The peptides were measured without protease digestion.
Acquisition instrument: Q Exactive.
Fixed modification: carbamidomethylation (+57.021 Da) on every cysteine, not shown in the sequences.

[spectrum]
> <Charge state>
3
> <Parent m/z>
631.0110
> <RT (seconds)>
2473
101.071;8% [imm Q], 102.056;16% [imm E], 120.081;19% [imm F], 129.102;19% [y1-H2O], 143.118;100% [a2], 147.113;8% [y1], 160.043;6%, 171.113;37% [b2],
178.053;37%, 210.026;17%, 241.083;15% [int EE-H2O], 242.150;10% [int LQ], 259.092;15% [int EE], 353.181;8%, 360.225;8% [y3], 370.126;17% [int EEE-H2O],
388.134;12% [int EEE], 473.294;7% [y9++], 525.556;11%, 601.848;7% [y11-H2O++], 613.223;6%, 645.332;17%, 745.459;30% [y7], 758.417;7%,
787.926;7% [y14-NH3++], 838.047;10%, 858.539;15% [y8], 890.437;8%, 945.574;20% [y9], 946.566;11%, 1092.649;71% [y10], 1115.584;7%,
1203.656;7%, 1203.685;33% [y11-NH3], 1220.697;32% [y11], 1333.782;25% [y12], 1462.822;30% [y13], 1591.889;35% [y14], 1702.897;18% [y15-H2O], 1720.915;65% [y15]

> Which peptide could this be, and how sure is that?
1) GLEEELQFSLGSKINVK, 0.99